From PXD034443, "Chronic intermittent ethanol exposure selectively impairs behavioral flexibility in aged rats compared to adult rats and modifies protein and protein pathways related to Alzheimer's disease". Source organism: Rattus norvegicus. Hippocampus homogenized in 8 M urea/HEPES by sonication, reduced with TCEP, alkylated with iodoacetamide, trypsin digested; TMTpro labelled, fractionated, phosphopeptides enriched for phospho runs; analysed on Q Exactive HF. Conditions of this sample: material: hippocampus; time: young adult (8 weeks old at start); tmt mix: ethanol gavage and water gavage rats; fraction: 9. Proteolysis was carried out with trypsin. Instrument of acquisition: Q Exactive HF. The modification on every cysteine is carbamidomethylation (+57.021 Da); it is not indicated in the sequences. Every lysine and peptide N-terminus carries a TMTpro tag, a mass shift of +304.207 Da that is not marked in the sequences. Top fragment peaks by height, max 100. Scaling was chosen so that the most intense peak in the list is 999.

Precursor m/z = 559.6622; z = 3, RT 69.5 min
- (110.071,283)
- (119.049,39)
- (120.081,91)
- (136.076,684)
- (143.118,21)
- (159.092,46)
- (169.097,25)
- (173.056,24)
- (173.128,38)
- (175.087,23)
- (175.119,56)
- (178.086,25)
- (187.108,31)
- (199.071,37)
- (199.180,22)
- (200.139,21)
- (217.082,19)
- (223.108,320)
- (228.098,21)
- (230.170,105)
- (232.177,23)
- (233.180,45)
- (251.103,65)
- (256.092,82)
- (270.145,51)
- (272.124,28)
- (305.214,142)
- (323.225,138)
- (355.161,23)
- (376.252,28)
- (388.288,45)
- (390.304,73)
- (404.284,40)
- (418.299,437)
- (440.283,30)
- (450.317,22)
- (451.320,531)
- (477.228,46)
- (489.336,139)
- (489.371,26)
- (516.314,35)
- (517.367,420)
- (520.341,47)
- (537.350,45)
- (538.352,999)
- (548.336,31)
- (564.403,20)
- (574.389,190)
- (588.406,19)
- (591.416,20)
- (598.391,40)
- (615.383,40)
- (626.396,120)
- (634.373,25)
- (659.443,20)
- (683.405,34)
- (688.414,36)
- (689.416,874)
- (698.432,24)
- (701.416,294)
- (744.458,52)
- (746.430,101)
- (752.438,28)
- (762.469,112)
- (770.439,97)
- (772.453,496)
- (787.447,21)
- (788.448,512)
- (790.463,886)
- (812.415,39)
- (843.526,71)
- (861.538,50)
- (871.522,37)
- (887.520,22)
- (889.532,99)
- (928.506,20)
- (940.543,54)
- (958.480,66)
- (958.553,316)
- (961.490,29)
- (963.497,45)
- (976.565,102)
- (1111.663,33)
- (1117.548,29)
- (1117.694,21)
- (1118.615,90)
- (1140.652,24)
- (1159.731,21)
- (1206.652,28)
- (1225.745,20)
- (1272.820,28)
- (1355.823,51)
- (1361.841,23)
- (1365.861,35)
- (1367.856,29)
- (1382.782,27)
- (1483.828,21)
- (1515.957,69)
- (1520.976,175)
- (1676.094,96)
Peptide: LVGDTVSYSK
Confidence: almost certain, 99%
Elemental formula: C63[13C]14H127N13[15N]4O23; Theoretical neutral mass: 1675.9642 Da; Share of listed intensity explained: 71%; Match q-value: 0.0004; Neutral mass: 1675.965 Da
Peak labels:
y2: 538.35
b5: 790.46
b4: 689.42
Imm-Y: 136.08
y1: 451.32
y4: 788.45
b5-H2O: 772.45
b1: 418.30
b2: 517.37
int SY-CO: 223.11
b7-H2O: 958.55
y3: 701.42
b3: 574.39
cleaved tag: 305.21
a5: 762.47
b7: 976.57
b6: 889.53
y4-H2O: 770.44
a1: 390.30
int SY: 251.10
a6: 861.54
y2-H2O: 520.34
b6-H2O: 871.52
int DT-H2O: 199.07
y3-H2O: 683.41
int VS: 187.11
int VGD: 272.12
a2: 489.37
int VS-H2O: 169.10
int GD: 173.06
y5: 887.52
int DT: 217.08